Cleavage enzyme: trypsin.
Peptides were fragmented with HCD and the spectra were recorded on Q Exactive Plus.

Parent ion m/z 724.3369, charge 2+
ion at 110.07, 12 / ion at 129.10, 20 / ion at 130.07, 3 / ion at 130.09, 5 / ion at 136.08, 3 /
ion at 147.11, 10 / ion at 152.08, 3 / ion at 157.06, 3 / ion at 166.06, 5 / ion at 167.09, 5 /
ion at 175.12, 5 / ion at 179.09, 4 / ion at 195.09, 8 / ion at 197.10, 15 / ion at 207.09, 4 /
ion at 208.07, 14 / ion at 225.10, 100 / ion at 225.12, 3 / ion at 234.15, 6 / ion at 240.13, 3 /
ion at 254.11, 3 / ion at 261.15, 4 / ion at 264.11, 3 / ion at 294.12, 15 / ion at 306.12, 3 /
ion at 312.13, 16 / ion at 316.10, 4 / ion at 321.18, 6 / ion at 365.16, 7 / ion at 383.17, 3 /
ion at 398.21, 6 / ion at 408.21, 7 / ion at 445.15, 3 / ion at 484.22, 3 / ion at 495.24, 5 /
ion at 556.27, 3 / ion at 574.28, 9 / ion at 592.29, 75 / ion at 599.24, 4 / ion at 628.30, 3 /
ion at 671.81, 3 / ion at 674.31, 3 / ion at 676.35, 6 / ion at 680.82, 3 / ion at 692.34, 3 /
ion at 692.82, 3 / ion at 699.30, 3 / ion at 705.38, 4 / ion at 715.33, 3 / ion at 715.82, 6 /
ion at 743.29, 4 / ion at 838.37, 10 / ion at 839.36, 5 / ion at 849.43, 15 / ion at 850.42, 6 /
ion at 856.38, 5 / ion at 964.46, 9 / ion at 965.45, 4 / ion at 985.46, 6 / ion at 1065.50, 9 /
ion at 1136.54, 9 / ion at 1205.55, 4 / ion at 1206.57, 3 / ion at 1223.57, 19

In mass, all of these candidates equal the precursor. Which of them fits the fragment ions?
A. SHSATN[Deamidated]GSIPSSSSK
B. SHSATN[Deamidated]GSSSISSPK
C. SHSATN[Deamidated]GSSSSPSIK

A

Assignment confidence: 99%
Fragment annotation:
b2 225.10
y6 592.29
y1-H2O 129.10
y13 1223.57
b3 312.13
y9 849.43
a2 197.10
b3-H2O 294.12
imm(H) 110.07
y1 147.11
b9-H2O 838.37
y6-H2O 574.28
y11 1065.50
y10 964.46
y12 1136.54
b4-H2O 365.16
y4 408.21
precursor-NH3 2+ 715.82
y3 321.18
y2 234.15
b9-NH3 839.36
y5 495.24
b9 856.38
y1-NH3 130.09
y13-H2O 1205.55
b2-H2O 207.09
b6 599.24
b8 743.29
y7 705.38
y14 2+ 680.82
y14-H2O 2+ 671.81
precursor-H2O 2+ 715.33
b4 383.17
y13-NH3 1206.57
b5 484.22